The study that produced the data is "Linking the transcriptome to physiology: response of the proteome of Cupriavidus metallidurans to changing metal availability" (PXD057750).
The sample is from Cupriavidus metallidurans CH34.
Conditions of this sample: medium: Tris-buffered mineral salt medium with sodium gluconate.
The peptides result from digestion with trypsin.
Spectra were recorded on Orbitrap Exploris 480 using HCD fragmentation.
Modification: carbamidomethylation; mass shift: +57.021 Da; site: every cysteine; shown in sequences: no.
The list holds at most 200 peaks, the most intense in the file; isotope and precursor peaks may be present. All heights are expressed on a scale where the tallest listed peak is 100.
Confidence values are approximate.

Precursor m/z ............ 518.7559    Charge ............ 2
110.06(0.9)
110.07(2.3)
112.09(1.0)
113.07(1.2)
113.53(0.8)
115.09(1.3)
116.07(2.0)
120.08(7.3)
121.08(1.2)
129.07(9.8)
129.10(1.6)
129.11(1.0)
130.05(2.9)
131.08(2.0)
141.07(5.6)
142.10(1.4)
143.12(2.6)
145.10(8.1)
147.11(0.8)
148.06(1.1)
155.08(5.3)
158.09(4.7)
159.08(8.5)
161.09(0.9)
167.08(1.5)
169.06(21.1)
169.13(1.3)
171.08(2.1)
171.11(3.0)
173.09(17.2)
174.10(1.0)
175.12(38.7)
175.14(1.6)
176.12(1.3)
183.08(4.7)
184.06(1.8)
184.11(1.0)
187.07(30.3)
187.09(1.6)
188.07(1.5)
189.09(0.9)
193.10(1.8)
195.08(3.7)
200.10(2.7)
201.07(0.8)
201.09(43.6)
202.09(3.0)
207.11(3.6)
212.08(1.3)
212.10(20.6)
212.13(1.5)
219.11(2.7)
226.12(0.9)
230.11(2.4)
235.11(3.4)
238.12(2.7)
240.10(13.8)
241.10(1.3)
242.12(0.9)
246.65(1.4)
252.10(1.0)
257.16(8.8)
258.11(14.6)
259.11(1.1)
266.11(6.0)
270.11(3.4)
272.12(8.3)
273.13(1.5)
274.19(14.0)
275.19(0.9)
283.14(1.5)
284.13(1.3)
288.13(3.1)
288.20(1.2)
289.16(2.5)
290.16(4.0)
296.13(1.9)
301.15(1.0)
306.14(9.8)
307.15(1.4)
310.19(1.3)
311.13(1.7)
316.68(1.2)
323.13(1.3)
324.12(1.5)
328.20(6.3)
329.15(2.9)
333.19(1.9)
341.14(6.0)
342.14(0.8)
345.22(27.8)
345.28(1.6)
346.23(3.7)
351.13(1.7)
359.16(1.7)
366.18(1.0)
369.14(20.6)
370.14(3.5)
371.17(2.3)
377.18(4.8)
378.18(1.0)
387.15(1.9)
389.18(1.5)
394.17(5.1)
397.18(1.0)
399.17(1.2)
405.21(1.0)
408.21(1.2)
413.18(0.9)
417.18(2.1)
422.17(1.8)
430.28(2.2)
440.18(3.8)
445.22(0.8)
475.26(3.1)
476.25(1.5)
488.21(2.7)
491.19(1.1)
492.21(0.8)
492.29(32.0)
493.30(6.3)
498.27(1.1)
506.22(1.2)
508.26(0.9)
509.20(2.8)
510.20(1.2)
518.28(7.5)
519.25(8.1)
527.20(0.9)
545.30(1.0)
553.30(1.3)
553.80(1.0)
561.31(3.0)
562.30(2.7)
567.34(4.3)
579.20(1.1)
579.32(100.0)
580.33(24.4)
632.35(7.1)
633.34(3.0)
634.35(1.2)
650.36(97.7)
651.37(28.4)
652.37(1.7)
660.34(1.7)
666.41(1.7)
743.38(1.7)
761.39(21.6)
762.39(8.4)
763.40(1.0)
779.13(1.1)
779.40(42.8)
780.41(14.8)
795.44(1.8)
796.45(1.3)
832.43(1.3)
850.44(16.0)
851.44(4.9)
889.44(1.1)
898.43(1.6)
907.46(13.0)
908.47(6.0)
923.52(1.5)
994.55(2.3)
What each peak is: y1 (175.12), y2 (274.19), y3 (345.22), y4 (492.29), y5 (579.32), y5++ (290.16), y6 (650.36), y7 (779.40), y8 (850.44), y9 (907.46), b2 (187.07), b3 (258.11), b4 (387.15), y1-NH3 (158.09), y2-NH3 (257.16), y3-NH3 (328.20), y4-NH3 (475.26), y5-H2O (561.31), y5-NH3 (562.30), y6-H2O (632.35), y6-H2O++ (316.68), y7-H2O (761.39), y8-H2O (832.43), y9-H2O (889.44), b2-H2O (169.06), b3-H2O (240.10), b4-H2O (369.14), b5-H2O (440.18), a2 (159.08), a3 (230.11), a4 (359.16), internal-GA (129.07), internal-AV-CO (143.12), internal-AV (171.11), internal-AE-CO (173.09), internal-AE-H2O (183.08), internal-AE (201.09), internal-SF-CO (207.11), internal-FA (219.11), internal-SF (235.11), internal-AEA (272.12), internal-ASF-H2O (288.13), internal-ASF (306.14), internal-GAEA (329.15), internal-ASFA (377.18), internal-SFAV (405.21), R-NH3 immonium (112.09), F immonium (120.08), R immonium (129.11), F immonium M+1 (121.08), internal-AE-CO M+1 (174.10), y1 M+1 (176.12), b2 M+1 (188.07), internal-AE M+1 (202.09), b3-H2O M+1 (241.10), b3 M+1 (259.11), internal-AEA M+1 (273.13), y2 M+1 (275.19), internal-ASF M+1 (307.15), y3 M+1 (346.23), b4-H2O M+1 (370.14), internal-ASFA M+1 (378.18), y4 M+1 (493.30), y5 M+1 (580.33), y6 M+1 (651.37), y6 M+2 (652.37), y7-H2O M+1 (762.39), y7-H2O M+2 (763.40), y7 M+1 (780.41), y8 M+1 (851.44), y9 M+1 (908.47)
Hits:
1. EGAEASFAVR (0.99)
Calculated monoisotopic mass: 1035.4985 Da | Error: -1.2 ppm | Backbone bonds with an ion: 9 of 9 | Protein match: Phosphoenolpyruvate synthase (pps, Q1LNE0) | Residues: 120-129 | Organism: Cupriavidus metallidurans | Observed mass: 1035.497 Da | Order not shown by the fragments: none